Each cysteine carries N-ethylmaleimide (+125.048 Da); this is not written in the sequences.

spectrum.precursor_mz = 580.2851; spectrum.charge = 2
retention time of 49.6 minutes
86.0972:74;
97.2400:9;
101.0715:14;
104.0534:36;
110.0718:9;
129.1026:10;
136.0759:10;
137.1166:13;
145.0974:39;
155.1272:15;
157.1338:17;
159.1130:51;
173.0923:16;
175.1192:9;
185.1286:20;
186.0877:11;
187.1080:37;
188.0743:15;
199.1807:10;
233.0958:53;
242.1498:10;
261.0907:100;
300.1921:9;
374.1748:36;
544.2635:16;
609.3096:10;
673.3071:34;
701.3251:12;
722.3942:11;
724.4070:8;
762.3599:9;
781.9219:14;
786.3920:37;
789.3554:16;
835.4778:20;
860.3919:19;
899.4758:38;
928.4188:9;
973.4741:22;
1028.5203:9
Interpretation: MELLENQM[Oxidation]K[Label:13C(6)15N(2)] (very high)
Calculated mass: 1158.5504 Da
Error: +4.5 ppm
Intensity explained: 57%
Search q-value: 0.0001
Residues the ladder does not order: N6-M8
Labelled peaks:
86.0972,Imm-L/I
101.0715,Imm-Q
104.0534,Imm-M
137.1166,y(1)-H2O
155.1272,y(1)
233.0958,a(2)
261.0907,b(2)
374.1748,b(3)
544.2635,y(4)
609.3096,y(5)-CH4SO
673.3071,y(5)
722.3942,y(6)-CH4SO
786.3920,y(6)
835.4778,y(7)-CH4SO
899.4758,y(7)
1028.5203,y(8)

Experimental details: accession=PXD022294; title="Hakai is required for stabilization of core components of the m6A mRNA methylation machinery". The sample was taken from Drosophila melanogaster. The sample: strain: S2R+; material: cells; silac mix: Hakai knockdown (heavy) vs lacZ control knockdown (light), forward. The peptides result from digestion with trypsin. MS/MS on Q Exactive Plus, fragmentation by HCD.